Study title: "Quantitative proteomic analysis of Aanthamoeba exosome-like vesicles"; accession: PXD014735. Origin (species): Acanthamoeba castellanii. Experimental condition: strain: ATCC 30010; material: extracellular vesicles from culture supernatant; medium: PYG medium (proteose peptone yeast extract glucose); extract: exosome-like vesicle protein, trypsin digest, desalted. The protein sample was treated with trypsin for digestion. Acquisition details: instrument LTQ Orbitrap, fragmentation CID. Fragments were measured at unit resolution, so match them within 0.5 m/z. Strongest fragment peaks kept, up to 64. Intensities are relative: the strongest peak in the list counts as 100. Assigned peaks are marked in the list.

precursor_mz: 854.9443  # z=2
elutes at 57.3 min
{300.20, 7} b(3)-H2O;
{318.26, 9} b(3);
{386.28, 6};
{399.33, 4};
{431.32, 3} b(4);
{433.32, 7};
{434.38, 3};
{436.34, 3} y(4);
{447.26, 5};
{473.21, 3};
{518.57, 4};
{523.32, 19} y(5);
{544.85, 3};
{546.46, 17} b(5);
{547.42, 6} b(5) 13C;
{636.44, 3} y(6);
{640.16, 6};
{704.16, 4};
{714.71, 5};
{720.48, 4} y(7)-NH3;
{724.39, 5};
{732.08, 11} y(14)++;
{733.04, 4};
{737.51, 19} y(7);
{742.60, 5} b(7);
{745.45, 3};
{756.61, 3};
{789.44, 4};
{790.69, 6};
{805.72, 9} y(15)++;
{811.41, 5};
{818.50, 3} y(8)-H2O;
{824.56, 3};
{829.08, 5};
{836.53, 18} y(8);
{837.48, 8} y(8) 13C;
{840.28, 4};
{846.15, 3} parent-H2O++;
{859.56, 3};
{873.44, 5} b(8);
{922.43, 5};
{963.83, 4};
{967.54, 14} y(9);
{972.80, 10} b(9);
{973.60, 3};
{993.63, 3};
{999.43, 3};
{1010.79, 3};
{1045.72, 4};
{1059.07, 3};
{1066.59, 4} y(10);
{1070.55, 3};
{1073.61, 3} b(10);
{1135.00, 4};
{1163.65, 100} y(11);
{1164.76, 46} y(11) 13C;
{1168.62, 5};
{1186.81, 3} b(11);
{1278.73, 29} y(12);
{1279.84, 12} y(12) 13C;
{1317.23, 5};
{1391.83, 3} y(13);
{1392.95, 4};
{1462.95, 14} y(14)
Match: VFALDPVMVTISSDSK (prob. 0.99)
Theoretical neutral mass: 1707.8753 Da
Precursor error: -0.7 ppm
Bond coverage: 12 of 15
Measured neutral mass: 1707.874 Da
Termini: one end was not made by the enzyme